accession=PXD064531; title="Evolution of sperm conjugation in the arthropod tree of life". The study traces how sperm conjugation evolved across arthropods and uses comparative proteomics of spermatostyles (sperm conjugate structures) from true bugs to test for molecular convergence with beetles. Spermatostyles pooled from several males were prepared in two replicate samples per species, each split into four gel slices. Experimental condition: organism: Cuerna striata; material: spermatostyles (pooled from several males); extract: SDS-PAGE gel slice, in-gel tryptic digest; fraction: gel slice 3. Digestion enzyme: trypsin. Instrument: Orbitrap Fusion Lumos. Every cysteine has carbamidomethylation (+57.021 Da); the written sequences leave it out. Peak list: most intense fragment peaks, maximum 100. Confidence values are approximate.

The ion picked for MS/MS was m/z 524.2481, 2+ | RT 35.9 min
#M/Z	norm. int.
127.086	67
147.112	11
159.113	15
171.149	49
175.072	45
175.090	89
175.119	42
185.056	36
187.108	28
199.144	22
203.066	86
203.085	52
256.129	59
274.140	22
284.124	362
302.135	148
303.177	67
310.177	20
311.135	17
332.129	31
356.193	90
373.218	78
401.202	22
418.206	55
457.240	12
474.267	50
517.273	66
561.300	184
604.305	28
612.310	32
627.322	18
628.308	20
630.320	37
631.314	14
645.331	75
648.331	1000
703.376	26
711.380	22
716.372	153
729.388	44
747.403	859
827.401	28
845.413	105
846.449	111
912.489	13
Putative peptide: AMEAQVDAGR (confidence 0.99)
Precursor error: +0.1 ppm | Matched intensity: 18% | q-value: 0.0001 | Order not shown by the fragments: A1-M2, A8-G9
Identified fragments: y7+ at 716.372 | y8+ at 845.413 | a2+ at 175.090 | y6+ at 645.331 | y3+ at 303.177 | y5+ at 517.273 | y4+ at 418.206 | b2+ at 203.085 | y1+ at 175.119 | b3+ at 332.129 | y8-H2O+ at 827.401 | y6-NH3+ at 628.308 | y6-H2O+ at 627.322